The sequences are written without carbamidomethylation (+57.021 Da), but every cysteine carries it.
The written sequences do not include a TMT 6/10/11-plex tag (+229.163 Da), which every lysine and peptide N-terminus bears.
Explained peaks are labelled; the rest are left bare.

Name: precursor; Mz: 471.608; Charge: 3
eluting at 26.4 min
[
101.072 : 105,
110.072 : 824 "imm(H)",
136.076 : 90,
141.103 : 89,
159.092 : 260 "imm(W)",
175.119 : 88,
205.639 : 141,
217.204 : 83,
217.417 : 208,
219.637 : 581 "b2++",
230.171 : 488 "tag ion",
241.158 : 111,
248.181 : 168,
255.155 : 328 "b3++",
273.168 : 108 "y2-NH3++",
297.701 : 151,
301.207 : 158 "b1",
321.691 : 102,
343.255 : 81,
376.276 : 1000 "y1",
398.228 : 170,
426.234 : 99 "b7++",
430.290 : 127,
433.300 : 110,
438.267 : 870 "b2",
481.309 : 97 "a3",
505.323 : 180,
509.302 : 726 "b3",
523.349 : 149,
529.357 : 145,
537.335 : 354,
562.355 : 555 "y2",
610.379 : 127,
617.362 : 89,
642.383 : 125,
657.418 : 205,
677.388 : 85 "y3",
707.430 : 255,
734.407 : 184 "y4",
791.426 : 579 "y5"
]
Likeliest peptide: AHALGGDWK (0.99)
Calculated mass: 1411.7978 Da
Matched intensity: 67%
Bond coverage: 8 of 8
Protein match: Polynucleotide 5'-hydroxyl-kinase NOL9 (Nol9, A0A8I5YBW7)
Location: 55-63
Taxon: Rattus norvegicus
Order taken from the database: none

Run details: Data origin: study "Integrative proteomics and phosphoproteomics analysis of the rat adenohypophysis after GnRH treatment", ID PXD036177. Species of origin: Rattus norvegicus. Recorded for this sample: material: adenohypophysis; multiplexed conditions: negative control and GnRH (gonadorelin) treated. Proteins were proteolysed with trypsin. Fragmentation was carried out by HCD, with Q Exactive HF as the instrument.